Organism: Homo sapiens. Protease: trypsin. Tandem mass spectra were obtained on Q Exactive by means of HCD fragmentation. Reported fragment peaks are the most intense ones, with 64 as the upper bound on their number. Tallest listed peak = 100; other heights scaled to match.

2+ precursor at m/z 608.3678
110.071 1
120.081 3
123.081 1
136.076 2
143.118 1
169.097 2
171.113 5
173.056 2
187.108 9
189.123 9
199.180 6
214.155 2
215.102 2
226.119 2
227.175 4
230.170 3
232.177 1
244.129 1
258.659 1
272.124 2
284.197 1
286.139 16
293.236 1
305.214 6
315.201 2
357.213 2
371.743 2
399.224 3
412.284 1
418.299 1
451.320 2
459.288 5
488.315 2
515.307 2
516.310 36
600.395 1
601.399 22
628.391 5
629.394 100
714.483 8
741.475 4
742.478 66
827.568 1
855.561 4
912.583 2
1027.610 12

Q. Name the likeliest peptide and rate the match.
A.
  [+304.2071]-PGGLLLGDVA (99%)

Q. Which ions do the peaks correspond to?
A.
y2-H2O+ 171.113
int GD 173.056
int DV-CO 187.108
y2+ 189.123
int LL-CO 199.180
int DV 215.102
int LL 227.175
int GDV 272.124
int GLL 284.197
y3-H2O+ 286.139
cleaved tag 305.214
int LLGD 399.224
b2+ 459.288
a3+ 488.315
b3+ 516.310
a4+ 601.399
b4+ 629.394
a5+ 714.483
b5+ 742.478
a6+ 827.568
b6+ 855.561
b7+ 912.583
b8+ 1027.610

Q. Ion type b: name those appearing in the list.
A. b2, b3, b4, b5, b6, b7 and b8.

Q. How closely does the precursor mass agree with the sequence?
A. The calculated m/z equals 608.3670; accordingly, the error equals +1.2 ppm.

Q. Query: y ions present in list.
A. y2.

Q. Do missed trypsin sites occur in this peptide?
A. No missed cleavages.